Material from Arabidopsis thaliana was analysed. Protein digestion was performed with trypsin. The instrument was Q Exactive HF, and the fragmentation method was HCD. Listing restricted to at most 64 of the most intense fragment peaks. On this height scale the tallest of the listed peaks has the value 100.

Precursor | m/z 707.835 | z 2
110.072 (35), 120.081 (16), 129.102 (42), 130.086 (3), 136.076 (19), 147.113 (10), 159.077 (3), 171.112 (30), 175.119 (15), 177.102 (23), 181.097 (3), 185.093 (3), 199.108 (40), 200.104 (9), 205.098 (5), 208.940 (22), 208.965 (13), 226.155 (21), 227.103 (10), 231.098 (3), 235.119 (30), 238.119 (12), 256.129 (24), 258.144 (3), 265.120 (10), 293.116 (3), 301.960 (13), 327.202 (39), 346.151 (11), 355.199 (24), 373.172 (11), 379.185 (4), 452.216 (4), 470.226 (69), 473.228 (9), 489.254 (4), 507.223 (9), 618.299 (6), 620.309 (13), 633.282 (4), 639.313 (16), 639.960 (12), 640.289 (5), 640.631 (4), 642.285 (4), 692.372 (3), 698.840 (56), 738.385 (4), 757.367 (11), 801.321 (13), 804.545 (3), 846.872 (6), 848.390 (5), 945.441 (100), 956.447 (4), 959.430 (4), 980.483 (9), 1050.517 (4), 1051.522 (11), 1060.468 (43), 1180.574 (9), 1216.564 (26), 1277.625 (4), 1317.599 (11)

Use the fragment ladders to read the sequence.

The 2+ precursor ion, m/z 707.835, has neutral mass 1413.655 Da.

The y-ion series, read from the C-terminus, with a start of 19.018 (water plus a proton):
y1 175.119: +156.101 = R
y3 489.254: +314.135 = a gap (could be Q + W, in either order)
y4 618.299: +129.045 = E
y6 848.390: +230.091 = a gap (could be E + T, or M + V, in either order)
y7 945.441: +97.051 = P
y8 1060.468: +115.027 = D
y? 1216.564: +156.096 = a gap (could be R, or G + V, in either order)
y? 1317.599: +101.035 = T
Last y -> MH+ (whole peptide): 97.06 = P

b fragments, read from the N-terminus, starting with one proton (1.007):
b2 199.108: +198.101 = a gap (could be P + T, in either order)
b3 256.129: +57.021 = G
b4 355.199: +99.070 = V
b5 470.226: +115.027 = D

Reading, N- to C-terminus: PTGVDP[230.091 Da]E[314.135 Da]R (unresolved stretches are given as masses).

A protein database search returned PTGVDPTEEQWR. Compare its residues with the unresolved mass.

TE weighs 230.090, for the gap of 230.091.
QW weighs 314.138, for the gap of 314.135.
The whole peptide comes to 1413.652 Da, against 1413.655 measured.

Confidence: 0.99
Identified fragments: internal-TG = 159.077; a2+ = 171.112; y1+ = 175.119; b2-H2O+ = 181.097; b2+ = 199.108; internal-TE = 231.098; b3-H2O+ = 238.119; b3+ = 256.129; internal-TGV = 258.144; a4+ = 327.202; b4+ = 355.199; internal-TGVD = 373.172; b5-H2O+ = 452.216; b5+ = 470.226; y7++ = 473.228; y3+ = 489.254; y4+ = 618.299; y6+ = 848.390; y7+ = 945.441; y8+ = 1060.468; y10+ = 1216.564; y11+ = 1317.599